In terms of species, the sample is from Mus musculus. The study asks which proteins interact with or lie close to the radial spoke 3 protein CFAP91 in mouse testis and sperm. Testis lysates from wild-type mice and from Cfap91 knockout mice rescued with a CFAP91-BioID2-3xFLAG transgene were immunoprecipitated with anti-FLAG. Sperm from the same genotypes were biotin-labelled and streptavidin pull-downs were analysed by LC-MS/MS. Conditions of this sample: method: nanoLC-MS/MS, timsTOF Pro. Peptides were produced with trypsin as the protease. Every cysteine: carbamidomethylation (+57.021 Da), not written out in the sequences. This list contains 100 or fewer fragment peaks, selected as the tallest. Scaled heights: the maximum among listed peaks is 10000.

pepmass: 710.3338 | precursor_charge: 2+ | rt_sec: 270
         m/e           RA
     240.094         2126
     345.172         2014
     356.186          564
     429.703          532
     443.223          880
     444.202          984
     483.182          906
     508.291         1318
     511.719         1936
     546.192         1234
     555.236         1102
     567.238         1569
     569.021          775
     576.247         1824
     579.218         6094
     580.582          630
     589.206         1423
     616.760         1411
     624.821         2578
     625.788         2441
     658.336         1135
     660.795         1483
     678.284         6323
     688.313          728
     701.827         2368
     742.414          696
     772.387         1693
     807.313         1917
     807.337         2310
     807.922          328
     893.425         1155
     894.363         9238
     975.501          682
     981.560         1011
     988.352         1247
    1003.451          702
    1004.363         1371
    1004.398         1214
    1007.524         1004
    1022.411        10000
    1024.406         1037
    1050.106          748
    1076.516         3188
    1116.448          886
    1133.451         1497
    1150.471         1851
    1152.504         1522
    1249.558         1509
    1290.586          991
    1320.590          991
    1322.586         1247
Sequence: VAVQQSEVCEDR, 99%
Modified residues: only the fixed ones | Calculated mass: 1418.6460 Da | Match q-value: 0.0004 | Organism: Mus musculus | Precursor neutral mass: 1418.653 Da | Order not fixed by the main ion series: C9-R12
Matched peaks: y4 at 579.218, y5 at 678.284, y6 at 807.337, y7 at 894.363, y8 at 1022.411, y8++ at 511.719, y9 at 1150.471, y10 at 1249.558, y11 at 1320.590, y11++ at 660.795, y8-H2O at 1004.398, y9-NH3 at 1133.451, y9-NH3++ at 567.238, y10-NH3++ at 616.760, b5-H2O at 508.291, parent-NH3++ at 701.827, int VQQS at 443.223